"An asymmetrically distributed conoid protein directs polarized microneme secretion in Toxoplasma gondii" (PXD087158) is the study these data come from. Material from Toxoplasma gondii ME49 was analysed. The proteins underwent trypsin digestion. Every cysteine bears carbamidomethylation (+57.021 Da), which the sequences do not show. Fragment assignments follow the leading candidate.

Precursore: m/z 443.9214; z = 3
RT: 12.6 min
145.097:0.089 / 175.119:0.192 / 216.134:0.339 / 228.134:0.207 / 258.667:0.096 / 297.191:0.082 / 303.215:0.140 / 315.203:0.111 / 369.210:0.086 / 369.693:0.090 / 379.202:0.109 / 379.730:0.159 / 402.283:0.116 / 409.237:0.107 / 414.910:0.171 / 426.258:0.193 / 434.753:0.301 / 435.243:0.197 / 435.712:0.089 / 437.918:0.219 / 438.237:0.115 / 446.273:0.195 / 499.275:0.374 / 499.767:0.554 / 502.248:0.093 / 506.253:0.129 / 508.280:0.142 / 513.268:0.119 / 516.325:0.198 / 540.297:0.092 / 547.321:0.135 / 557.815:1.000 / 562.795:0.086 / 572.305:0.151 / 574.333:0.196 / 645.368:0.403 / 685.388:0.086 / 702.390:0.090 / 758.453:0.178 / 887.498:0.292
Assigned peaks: y1 +R 175.119, y2 +K 303.215, y3 +V 402.283, y4 +N 516.325, y4(2+) 258.667, y5 +E 645.368, y6 +I 758.453, y6(2+) 379.730, y7 +E 887.498, y8(2+) +Q 508.280, y9(2+) +V 557.815, y10(3+) +K 414.910, b2 +SK 216.134, b3 +V 315.203, b5 +QE 572.305, b6 +I 685.388, y7-H2O(2+) 435.243, y8-H2O(2+) 499.275, y8-NH3(2+) 499.767, b3-H2O 297.191, p-H2O(3+) 437.918, int VQ 228.134
Call: SKVQEIENVKR (0.99)
Modified residues: none
Elemental formula: C56H100N18O19
Explained intensity: 70%